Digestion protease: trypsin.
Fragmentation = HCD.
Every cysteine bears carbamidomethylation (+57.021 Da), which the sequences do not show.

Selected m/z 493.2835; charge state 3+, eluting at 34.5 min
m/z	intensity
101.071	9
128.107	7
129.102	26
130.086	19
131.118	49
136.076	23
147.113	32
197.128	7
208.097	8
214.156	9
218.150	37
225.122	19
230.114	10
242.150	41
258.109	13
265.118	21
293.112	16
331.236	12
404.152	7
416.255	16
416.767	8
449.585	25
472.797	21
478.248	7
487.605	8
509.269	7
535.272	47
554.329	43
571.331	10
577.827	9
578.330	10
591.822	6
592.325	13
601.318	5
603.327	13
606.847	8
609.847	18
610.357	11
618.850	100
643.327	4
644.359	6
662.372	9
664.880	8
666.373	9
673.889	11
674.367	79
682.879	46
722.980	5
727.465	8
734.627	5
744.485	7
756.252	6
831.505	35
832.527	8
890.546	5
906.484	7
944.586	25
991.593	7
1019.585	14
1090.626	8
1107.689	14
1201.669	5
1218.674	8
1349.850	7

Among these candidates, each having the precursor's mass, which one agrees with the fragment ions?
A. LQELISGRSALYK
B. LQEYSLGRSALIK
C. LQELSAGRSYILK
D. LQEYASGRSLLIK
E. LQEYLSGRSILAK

Pick E, LQEYLSGRSILAK.

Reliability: 99%
Ion assignments: [(101.071, "imm. Q"), (129.102, "y1-H2O"), (130.086, "y1-NH3"), (136.076, "imm. Y"), (147.113, "y1"), (214.156, "a2"), (218.150, "y2"), (225.122, "b2-NH3"), (230.114, "int QE-CO"), (242.150, "b2"), (258.109, "int QE"), (265.118, "int EY-CO"), (293.112, "int EY"), (331.236, "y3"), (416.255, "y8(2+)"), (472.797, "y9(2+)"), (487.605, "prec-NH3(3+)"), (554.329, "y10(2+)"), (609.847, "y11-H2O(2+)"), (618.850, "y11(2+)"), (666.373, "b12(2+)"), (674.367, "y12-NH3(2+)"), (682.879, "y12(2+)"), (831.505, "y8"), (944.586, "y9"), (1090.626, "y10-NH3"), (1218.674, "y11-H2O")]